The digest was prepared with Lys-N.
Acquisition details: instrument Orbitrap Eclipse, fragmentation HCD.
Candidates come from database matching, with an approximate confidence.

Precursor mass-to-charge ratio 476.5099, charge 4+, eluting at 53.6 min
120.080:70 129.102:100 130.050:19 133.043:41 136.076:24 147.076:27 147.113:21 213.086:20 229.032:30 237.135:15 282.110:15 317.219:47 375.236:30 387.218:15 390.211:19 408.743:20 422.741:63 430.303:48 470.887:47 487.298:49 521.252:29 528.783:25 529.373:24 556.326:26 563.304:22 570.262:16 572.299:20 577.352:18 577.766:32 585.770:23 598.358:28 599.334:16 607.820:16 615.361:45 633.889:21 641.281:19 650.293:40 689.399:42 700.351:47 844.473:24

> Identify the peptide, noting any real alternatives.
KGRVFANAPDSAC[Carbamidomethyl]VIGLK
Est. probability: 99%
Also possible: none found

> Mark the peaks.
{"129.102": "y1-H2O", "120.080": "imm. F", "422.741": "b8^2+", "430.303": "y4", "317.219": "y3", "689.399": "y6", "133.043": "imm. C(cam)", "528.783": "b10^2+", "844.473": "b8", "529.373": "y5", "563.304": "b11-H2O^2+", "147.113": "y1", "572.299": "b11^2+", "607.820": "b12^2+", "387.218": "b7^2+"}

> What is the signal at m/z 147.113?
mz=147.113; ion=y1; description=the last residue (K), charge 1+

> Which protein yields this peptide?
ATP-dependent 6-phosphofructokinase, liver type (PFKL, P17858), residues 696 to 713.